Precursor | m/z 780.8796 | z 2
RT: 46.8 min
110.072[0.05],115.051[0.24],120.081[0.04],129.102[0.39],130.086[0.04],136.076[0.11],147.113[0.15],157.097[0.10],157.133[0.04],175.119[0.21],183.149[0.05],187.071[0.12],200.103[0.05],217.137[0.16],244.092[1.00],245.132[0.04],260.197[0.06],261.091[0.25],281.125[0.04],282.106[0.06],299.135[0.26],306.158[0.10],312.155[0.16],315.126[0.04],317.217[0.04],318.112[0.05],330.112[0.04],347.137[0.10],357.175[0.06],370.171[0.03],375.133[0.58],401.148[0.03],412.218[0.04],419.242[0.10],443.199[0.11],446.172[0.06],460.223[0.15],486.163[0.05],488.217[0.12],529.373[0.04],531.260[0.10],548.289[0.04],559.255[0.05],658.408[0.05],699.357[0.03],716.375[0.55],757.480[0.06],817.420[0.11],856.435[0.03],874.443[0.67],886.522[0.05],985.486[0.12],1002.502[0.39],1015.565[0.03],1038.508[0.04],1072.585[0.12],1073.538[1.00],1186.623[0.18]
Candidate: GGEMIAQGTPAEIMR, probability 0.99
Molecular formula: C64H109N19O22S2 | Error: +0.7 ppm | Intensity explained: 71% | Cleavages seen: 12 of 14 | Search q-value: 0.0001 | Protein: Iron(3+)-hydroxamate import ATP-binding protein FhuC (fhuC, P07821) | Protein positions: 223-237 | Taxon: Escherichia coli | Observed mass: 1559.745 Da
Matched peaks: 175.119 (y1), 306.158 (y2), 419.242 (y3), 548.289 (y4), 716.375 (y6), 817.420 (y7), 874.443 (y8), 1002.502 (y9), 1073.538 (y10), 1186.623 (y11), 115.051 (b2), 244.092 (b3), 375.133 (b4), 488.217 (b5), 559.255 (b6), 531.260 (y4-NH3), 856.435 (y8-H2O), 347.137 (a4), 460.223 (a5), 187.071 (internal-GE), 200.103 (internal-AQ), 217.137 (internal-MI-CO), 245.132 (internal-MI), 261.091 (internal-EM), 318.112 (internal-GEM)

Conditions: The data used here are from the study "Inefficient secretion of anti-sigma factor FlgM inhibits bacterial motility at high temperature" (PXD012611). Origin (species): Escherichia coli. Conditions of this sample: run type: fraction series; material: cells; pool: peptides of all growth temperatures (37°C and 42°C); extract: high pH reversed-phase peptide fraction. The proteins had been digested by trypsin. MS used: Q Exactive.